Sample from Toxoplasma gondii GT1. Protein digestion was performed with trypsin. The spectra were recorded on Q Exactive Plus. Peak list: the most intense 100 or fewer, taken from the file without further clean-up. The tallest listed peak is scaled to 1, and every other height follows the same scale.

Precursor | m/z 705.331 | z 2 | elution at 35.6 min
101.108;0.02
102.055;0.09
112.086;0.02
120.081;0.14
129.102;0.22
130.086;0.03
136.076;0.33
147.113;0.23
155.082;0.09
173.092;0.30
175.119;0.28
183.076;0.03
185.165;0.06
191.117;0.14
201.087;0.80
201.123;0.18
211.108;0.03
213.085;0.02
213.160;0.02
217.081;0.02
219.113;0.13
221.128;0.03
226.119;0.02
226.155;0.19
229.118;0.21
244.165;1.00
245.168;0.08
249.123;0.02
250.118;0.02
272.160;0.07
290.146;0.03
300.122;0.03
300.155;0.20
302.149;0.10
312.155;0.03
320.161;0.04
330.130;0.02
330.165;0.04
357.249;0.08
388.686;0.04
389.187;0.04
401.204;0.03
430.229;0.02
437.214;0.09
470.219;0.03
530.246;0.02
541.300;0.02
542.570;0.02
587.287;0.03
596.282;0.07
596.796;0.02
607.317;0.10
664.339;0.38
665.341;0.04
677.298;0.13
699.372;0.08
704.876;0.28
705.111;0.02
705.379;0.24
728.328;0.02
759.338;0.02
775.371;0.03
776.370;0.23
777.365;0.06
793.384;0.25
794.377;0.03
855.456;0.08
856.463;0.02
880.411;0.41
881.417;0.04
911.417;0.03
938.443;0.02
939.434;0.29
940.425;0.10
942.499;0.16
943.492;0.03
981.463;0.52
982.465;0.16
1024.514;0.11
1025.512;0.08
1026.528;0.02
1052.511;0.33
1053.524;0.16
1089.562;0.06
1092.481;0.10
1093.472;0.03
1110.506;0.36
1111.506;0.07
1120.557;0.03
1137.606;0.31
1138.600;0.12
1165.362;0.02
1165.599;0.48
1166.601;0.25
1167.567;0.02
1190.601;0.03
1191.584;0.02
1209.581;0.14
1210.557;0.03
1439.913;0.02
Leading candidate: AEVETSEGGLFDR, probability 99%
Mods: none; Share of listed intensity explained: 42%; Bond coverage: 10 of 12; Protein: Putative ARF1-directed GTPase-activating protein (TGGT1_225310, A0A125YW26); Residues: 386-398; Species: Toxoplasma gondii; Order not fixed by the main ion series: A1-E2, G9-L10
Ion assignments: 175.119 [y1]; 290.146 [y2]; 437.214 [y3]; 607.317 [y5]; 664.339 [y6]; 793.384 [y7]; 880.411 [y8]; 981.463 [y9]; 1110.506 [y10]; 1209.581 [y11]; 201.087 [b2]; 300.155 [b3]; 530.246 [b5]; 775.371 [y7-H2O]; 388.686 [y7-NH3 2+]; 596.282 [y11-H2O 2+]; 183.076 [b2-H2O]; 173.092 [a2]; 272.160 [a3]; 201.123 [int. EV-CO]; 211.108 [int. EV-H2O]; 217.081 [int. SE]; 229.118 [int. EV]; 312.155 [int. VET-H2O]; 330.165 [int. VET]; 102.055 [imm E]; 112.086 [imm R-NH3]; 120.081 [imm F]; 389.187 [y7-NH3 2+ iso1]; 665.341 [y6 iso1]; 881.417 [y8 iso1]; 982.465 [y9 iso1]; 1111.506 [y10 iso1]
Probably co-isolated: RYQNDVYLLPK/2 at m/z 704.88, with 147.113 [y1]; 244.165 [y2]; 357.249 [y3]; 677.298 [b5]; 776.370 [b6]; 939.434 [b7]; 1052.511 [b8]; 1165.599 [b9]